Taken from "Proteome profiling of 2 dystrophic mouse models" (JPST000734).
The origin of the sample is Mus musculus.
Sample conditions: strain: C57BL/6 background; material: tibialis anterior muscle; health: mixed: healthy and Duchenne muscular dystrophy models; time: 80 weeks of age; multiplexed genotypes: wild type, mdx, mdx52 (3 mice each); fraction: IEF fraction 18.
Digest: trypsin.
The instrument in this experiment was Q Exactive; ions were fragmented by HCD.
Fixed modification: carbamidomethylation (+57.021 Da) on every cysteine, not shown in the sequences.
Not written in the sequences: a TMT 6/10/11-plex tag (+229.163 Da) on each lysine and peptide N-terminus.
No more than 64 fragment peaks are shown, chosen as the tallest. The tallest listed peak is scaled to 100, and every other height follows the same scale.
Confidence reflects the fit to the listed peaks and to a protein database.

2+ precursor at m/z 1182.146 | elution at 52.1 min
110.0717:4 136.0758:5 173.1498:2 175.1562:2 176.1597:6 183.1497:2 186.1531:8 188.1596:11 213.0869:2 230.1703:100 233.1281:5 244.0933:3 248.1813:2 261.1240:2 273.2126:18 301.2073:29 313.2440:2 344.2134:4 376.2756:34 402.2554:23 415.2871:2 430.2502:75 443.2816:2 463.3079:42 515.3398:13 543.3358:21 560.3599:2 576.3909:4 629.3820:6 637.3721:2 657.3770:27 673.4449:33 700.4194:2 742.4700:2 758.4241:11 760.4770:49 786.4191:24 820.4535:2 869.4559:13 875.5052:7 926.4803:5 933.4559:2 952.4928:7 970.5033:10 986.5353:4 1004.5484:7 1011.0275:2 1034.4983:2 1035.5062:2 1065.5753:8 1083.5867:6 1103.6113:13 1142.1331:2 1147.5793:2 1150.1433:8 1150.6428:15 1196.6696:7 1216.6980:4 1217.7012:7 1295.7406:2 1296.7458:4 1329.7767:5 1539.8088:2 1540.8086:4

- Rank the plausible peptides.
  AEINEM[Oxidation]TIIVEDSPLSK
Confidence in the match: 0.99

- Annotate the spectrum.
  y1 376.2756
y2 463.3079
y3 576.3909
y4 673.4449
y5 760.4770
y6 875.5052
y7 1004.5484
y8 1103.6113
y9 1216.6980
y10 1329.7767
b1 301.2073
b2 430.2502
b3 543.3358
b4 657.3770
b5 786.4191
b6 933.4559
b7 1034.4983
b8 1147.5793
y5-H2O 742.4700
y7-H2O 986.5353
b6-CH4SO 869.4559
b7-CH4SO 970.5033
b8-CH4SO 1083.5867
b9-CH4SO 1196.6696
b10-CH4SO 1295.7406
b12-CH4SO 1539.8088
a1 273.2126
a2 402.2554
a3 515.3398
a4 629.3820
a5 758.4241
precursor-CH4SO^2+ 1150.1433
internal NE 244.0933
cleaved tag 230.1703
b7 iso1 1035.5062
precursor-CH4SO^2+ iso1 1150.6428
y9 iso1 1217.7012

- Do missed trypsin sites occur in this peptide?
  No missed cleavages.